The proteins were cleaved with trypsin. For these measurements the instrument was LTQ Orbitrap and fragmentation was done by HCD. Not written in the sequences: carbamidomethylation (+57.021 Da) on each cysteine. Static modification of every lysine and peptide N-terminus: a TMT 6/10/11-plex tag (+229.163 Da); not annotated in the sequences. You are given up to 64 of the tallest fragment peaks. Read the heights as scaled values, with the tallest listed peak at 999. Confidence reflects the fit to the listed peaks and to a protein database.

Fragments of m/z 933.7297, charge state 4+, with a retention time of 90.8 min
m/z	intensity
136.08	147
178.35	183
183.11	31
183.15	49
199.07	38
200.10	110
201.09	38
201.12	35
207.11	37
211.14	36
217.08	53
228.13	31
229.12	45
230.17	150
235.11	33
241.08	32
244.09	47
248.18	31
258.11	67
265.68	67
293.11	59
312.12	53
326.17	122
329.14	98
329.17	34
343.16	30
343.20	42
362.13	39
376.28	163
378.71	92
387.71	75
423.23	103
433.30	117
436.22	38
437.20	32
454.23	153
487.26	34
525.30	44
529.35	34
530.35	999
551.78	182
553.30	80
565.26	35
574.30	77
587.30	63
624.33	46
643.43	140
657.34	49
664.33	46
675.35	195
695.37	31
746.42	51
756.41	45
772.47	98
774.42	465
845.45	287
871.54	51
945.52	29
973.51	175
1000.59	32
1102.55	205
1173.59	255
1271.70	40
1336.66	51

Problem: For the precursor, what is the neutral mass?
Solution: With 1.00728 as the proton mass, (m/z − 1.00728) × 4 = 3730.890 Da.

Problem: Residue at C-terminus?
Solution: K (lysine).

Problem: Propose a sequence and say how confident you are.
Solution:
1) TNETVAQEAYESEVQPLDQVAAEEVELPGK [high, 99%]

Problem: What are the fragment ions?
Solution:
m/z 136.08: imm(Y)
m/z 183.11: int(TV-H2O)
m/z 183.15: int(PL-CO)
m/z 199.07: int(ES-H2O)
m/z 200.10: int(AQ)
m/z 201.09: int(EA)
m/z 201.12: int(TV)
m/z 207.11: int(AY-CO)
m/z 211.14: int(PL)
m/z 217.08: int(ES)
m/z 228.13: int(VQ)
m/z 229.12: int(EV)
m/z 230.17: intact tag
m/z 235.11: int(AY)
m/z 244.09: int(NE)
m/z 258.11: int(QE)
m/z 265.68: y3(2+)
m/z 293.11: int(YE)
m/z 326.17: int(PLD)
m/z 329.14: int(AQE)
m/z 343.16: int(DQV)
m/z 376.28: y1
m/z 433.30: y2
m/z 454.23: int(EVQP)
m/z 530.35: y3
m/z 553.30: int(PLDQV)
m/z 574.30: b3
m/z 624.33: int(PLDQVA)
m/z 643.43: y4
m/z 657.34: b4-H2O
m/z 675.35: b4
m/z 746.42: a5
m/z 756.41: b5-H2O
m/z 772.47: y5
m/z 774.42: b5
m/z 845.45: b6
m/z 871.54: y6
m/z 945.52: a7
m/z 973.51: b7
m/z 1000.59: y7
m/z 1102.55: b8
m/z 1173.59: b9
m/z 1271.70: y10
m/z 1336.66: b10

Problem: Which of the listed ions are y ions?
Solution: y1, y2, y3, y4, y5, y6, y7 and y10.

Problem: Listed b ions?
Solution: b3, b4, b5, b6, b7, b8, b9 and b10.

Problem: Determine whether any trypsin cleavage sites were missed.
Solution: No.

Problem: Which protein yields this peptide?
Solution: Rho GTPase-activating protein 32 (ARHGAP32, A7KAX9, Homo sapiens), residues 961 to 990.